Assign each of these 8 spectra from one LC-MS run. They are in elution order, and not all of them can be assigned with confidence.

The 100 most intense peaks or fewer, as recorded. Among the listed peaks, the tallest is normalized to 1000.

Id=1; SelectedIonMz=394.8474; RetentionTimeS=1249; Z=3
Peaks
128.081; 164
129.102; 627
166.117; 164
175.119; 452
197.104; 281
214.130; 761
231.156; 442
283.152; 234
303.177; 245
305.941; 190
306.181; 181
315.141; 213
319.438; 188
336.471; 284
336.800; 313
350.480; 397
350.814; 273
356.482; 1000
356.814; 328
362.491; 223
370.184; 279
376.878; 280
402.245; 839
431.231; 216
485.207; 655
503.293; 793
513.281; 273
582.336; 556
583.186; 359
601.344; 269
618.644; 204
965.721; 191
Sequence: RGS(ph)SDPTVQR (moderate); or RGSS(ph)DPTVQR (very weak)
Localization is not certain.
Organism: Homo sapiens
Ion assignments (top candidate): {"175.12": "y1", "197.10": "b2-NH3", "214.13": "b2", "283.15": "b3-H3PO4", "303.18": "y2", "370.18": "b4-H3PO4", "402.25": "y3", "485.21": "y8^2", "503.29": "y4", "582.34": "y5-H2O", "583.19": "b5"}

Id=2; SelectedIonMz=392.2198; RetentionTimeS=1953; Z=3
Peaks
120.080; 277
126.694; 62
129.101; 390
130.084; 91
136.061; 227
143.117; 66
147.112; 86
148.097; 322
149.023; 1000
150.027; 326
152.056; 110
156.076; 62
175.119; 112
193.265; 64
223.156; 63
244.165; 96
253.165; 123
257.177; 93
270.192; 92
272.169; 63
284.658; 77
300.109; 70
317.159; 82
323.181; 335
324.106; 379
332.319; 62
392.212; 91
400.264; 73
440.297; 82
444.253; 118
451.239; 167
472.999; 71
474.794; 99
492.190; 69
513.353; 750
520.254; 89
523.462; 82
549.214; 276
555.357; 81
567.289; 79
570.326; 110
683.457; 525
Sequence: RS(ph)PAGLLRPK (very strong)
Modifications: phosphorylation on S2 | Elemental formula: C48H88N17O15P | Calculated monoisotopic mass: 1173.6383 Da | Cleavages seen: 7 of 9 | Organism: Homo sapiens
Ion assignments: {"129.10": "y1-H2O", "130.08": "y1-NH3", "147.11": "y1", "244.17": "y2", "257.18": "y4^2", "270.19": "internal-LR", "323.18": "b3-H3PO4", "324.11": "b2", "400.26": "y3", "440.30": "internal-GLLR", "451.24": "b5-H3PO4", "492.19": "b4", "513.35": "y4", "549.21": "b5", "683.46": "y6"}

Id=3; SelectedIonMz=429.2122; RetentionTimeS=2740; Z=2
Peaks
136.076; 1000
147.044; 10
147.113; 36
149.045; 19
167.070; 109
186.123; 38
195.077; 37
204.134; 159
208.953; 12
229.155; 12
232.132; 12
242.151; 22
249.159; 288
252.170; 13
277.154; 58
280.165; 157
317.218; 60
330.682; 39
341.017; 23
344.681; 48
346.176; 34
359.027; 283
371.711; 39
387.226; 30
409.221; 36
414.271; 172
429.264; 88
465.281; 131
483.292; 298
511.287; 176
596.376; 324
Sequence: YLS(ph)PLGK (very strong)
Modifications: phosphorylation on S3 | Elemental formula: C37H61N8O13P | Calculated monoisotopic mass: 856.4096 Da | Cleavages seen: 5 of 6 | Organism: Homo sapiens
Ion assignments: {"136.08": "immonium Y", "147.11": "y1", "186.12": "y2-H2O", "204.13": "y2", "242.15": "y5-H3PO4^2", "249.16": "a2", "277.15": "b2", "317.22": "y3", "346.18": "b3-H3PO4", "414.27": "y4", "483.29": "y5-H3PO4", "596.38": "y6-H3PO4"}

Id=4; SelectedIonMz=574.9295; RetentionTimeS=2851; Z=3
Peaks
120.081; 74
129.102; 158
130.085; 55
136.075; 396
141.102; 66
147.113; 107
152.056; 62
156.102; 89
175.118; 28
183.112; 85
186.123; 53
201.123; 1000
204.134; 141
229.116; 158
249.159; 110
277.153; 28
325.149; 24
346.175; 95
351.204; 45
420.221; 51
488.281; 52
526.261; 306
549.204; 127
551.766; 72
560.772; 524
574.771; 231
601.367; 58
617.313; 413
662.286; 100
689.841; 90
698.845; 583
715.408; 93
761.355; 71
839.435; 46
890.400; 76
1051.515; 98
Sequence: DIYLS(ph)PDRTGSSFGK (very strong)
Modifications: phosphorylation on S5 | Elemental formula: C72H112N19O28P | Calculated monoisotopic mass: 1721.7662 Da | Cleavages seen: 6 of 14 | Organism: Homo sapiens
Ion assignments: {"120.08": "immonium F", "129.10": "y1-H2O", "130.09": "y1-NH3", "136.08": "immonium Y", "147.11": "y1", "186.12": "y2-H2O", "201.12": "a2", "204.13": "y2", "229.12": "b2", "249.16": "internal-IY-CO", "277.15": "internal-IY", "351.20": "y3", "420.22": "y8^2", "526.26": "y10^2", "560.77": "y11-H3PO4^2", "617.31": "y12-H3PO4^2", "698.85": "y13-H3PO4^2", "839.44": "y8", "1051.52": "y10"}

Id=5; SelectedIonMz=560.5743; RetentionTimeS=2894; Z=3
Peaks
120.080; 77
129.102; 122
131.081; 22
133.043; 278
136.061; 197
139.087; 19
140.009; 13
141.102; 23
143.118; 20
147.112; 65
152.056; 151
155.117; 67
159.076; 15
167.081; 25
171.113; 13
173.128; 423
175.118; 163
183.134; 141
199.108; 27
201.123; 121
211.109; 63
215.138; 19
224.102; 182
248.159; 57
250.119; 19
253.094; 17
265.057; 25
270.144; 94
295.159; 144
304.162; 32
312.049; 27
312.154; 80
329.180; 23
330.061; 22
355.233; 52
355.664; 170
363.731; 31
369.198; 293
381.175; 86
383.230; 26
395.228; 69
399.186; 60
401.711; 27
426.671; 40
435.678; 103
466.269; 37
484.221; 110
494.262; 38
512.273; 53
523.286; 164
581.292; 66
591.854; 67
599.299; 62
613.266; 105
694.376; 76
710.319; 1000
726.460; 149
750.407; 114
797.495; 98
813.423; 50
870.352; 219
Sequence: SLS(ph)IESLC(cam)PEDGHR (strong); or SLSIES(ph)LC(cam)PEDGHR (very weak); or S(ph)LSIESLC(cam)PEDGHR (very weak)
Localization is not certain.
Modifications: phosphorylation on S3 and carbamidomethylation on C8 | Elemental formula: C65H107N20O28PS | Calculated monoisotopic mass: 1678.7022 Da | Cleavages seen: 7 of 13 | Organism: Homo sapiens
Ion assignments (top candidate): {"133.04": "immonium C(cam)", "173.13": "a2", "175.12": "y1", "201.12": "b2", "270.14": "b3-H3PO4", "355.66": "y6^2", "369.20": "y3", "383.23": "b4-H3PO4", "426.67": "y7-H2O^2", "435.68": "y7^2", "484.22": "y4", "512.27": "b5-H3PO4", "599.30": "b6-H3PO4", "613.27": "y5", "710.32": "y6", "870.35": "y7"}

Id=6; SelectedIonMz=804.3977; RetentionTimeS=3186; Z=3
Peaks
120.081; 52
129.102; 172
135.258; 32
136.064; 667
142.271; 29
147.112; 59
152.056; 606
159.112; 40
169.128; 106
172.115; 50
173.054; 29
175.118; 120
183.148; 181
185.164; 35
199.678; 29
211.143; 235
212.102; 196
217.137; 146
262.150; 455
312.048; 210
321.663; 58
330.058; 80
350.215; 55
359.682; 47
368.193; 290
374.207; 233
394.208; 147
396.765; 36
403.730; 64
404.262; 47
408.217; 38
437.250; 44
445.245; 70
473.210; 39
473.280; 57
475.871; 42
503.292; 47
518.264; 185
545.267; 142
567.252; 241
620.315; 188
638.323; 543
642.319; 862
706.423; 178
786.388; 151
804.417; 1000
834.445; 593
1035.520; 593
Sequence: VLHSSNPVPLYAPNLS(ph)PPADSR (strong)
Modifications: phosphorylation on S16 | Elemental formula: C104H164N29O35P | Calculated monoisotopic mass: 2410.1682 Da | Cleavages seen: 10 of 21 | Organism: Homo sapiens
Ion assignments: {"175.12": "y1", "183.15": "internal-PL-CO", "185.16": "a2", "211.14": "internal-PL", "212.10": "internal-NP", "262.15": "y2", "321.66": "y6^2", "350.22": "b3", "359.68": "b7-NH3^2", "368.19": "b7^2", "374.21": "internal-PLY", "437.25": "b4", "445.25": "internal-PLYA", "518.26": "y10-H3PO4^2", "545.27": "y5", "567.25": "y10^2", "620.32": "b6-H2O", "638.32": "b6", "642.32": "y6", "834.45": "b8", "1035.52": "y10-H3PO4"}

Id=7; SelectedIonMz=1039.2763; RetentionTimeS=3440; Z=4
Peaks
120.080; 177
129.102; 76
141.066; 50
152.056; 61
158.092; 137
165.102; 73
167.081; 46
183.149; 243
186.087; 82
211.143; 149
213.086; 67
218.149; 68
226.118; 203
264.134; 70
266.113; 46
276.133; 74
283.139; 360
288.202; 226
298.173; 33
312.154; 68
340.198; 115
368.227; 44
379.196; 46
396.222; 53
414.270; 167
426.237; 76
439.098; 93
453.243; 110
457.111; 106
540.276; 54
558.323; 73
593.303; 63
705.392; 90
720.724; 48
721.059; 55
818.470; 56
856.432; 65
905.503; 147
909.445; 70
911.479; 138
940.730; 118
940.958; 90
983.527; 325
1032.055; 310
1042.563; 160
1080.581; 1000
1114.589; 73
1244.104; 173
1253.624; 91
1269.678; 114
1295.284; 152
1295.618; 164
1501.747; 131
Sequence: NAPLPSLQNGPNT(ph)PNKPSSPPPPQQFVVQHSLFGSPVAK (very weak); or NAPLPS(ph)LQNGPNTPNKPSSPPPPQQFVVQHSLFGSPVAK (very weak); or NAPLPSLQNGPNTPNKPSS(ph)PPPPQQFVVQHSLFGSPVAK (very weak); or NAPLPSLQNGPNTPNKPS(ph)SPPPPQQFVVQHSLFGSPVAK (very weak)
Localization is not certain.
Organism: Homo sapiens
Ion assignments (top candidate): {"120.08": "immonium F", "129.10": "y1-H2O", "158.09": "a2", "183.15": "internal-PL-CO", "186.09": "b2", "211.14": "internal-PL", "218.15": "y2", "226.12": "internal-PQ", "266.11": "b3-NH3", "276.13": "internal-QF", "283.14": "b3", "298.17": "internal-LPS", "340.20": "internal-PNK", "368.23": "a4", "379.20": "b4-NH3", "396.22": "b4", "414.27": "y4", "540.28": "internal-PSLQN", "558.32": "y6", "705.39": "y7", "720.72": "y20^3", "721.06": "y20^3 13C", "818.47": "y8", "905.50": "y9", "983.53": "y18^2", "1032.06": "y19^2", "1042.56": "y10", "1080.58": "y20^2", "1253.62": "y35^3"}

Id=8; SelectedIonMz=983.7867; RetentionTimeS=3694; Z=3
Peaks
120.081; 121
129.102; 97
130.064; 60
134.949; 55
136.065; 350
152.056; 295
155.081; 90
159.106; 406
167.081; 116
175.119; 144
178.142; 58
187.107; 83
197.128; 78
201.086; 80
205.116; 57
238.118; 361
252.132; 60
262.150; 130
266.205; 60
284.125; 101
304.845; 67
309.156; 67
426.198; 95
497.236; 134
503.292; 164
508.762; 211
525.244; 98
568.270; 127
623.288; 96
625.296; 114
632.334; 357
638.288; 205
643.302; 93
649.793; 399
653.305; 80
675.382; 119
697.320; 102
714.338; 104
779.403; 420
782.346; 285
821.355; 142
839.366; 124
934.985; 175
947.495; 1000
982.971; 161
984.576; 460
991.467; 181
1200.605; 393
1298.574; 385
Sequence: ETAAAAAGAVGPPGSWGAEPSS(ph)PAFEQLSR (strong)
Modifications: phosphorylation on S22 | Elemental formula: C125H190N35O46P | Calculated monoisotopic mass: 2948.3342 Da | Cleavages seen: 9 of 29 | Organism: Homo sapiens
Ion assignments: {"120.08": "immonium F", "155.08": "internal-GP", "175.12": "y1", "201.09": "internal-AE", "252.13": "internal-GPP", "262.15": "y2", "284.13": "b3-H2O", "309.16": "internal-GPPG", "426.20": "b5-H2O", "497.24": "b6-H2O", "503.29": "y4", "508.76": "y9-H3PO4^2", "525.24": "internal-PPGSW", "568.27": "b7-H2O", "625.30": "b8-H2O", "632.33": "y5", "643.30": "b8", "649.79": "y11^2", "714.34": "b9", "779.40": "y6", "947.50": "y8", "991.47": "y19-H3PO4^2", "1200.61": "y11-H3PO4", "1298.57": "y11"}

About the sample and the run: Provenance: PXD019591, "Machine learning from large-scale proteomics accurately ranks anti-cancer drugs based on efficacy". The specimen is from Homo sapiens. Conditions of this sample: material: cancer cell line. The proteins underwent trypsin digestion. Measured on Q Exactive Plus.